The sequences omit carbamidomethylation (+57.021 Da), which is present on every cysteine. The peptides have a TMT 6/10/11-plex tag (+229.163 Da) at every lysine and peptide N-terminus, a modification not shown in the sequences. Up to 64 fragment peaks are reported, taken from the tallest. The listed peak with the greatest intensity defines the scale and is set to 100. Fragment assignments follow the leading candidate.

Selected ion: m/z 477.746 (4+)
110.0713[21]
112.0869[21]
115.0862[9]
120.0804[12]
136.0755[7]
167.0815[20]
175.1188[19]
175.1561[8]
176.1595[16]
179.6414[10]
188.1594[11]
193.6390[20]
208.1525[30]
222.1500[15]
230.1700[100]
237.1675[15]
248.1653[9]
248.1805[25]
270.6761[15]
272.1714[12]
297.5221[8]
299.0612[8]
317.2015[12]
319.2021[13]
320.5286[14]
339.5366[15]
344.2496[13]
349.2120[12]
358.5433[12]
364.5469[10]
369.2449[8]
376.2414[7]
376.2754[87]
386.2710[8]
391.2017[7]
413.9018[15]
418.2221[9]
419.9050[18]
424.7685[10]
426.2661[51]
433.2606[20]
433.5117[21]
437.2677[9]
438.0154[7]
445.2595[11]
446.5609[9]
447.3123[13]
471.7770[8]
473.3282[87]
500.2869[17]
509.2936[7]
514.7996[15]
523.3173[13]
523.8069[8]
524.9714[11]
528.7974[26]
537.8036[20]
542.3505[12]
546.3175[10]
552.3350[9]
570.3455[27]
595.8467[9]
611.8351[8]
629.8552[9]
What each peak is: 376.28 -> y1, 473.33 -> y2, 237.17 -> y2(2+), 386.27 -> b1, 193.64 -> b1(2+), 222.15 -> b2(2+), 270.68 -> b3(2+), 319.20 -> b4(2+), 297.52 -> b6(3+), 391.20 -> b9(3+), 542.35 -> y3-98, 426.27 -> b2-17, 523.32 -> b3-17, 437.27 -> b6-17(2+), 112.09 -> R-17 immonium, 230.17 -> intact tag
Rank 1: RGPPPRS(+79.97)GGPS(+79.97)PK
Chance of being right: 99%
Other contenders: nothing close
Mods: phosphorylation on S7 and phosphorylation on S11
Molecular formula: C71[13C]8H134N22[15N]2O26P2
Theoretical neutral mass: 1906.9585 Da
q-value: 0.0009
Order taken from the database: P5-R6, S7-G9, P10-S11

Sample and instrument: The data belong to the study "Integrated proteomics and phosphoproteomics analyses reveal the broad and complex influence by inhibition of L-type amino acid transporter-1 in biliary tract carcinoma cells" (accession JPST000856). The sample was prepared from Homo sapiens. Recorded for this sample: strain: KKU-213; material: biliary tract cancer cells; extract: IMAC phosphopeptide enrichment. Enzymatic digestion was performed using trypsin. Spectra from Q Exactive.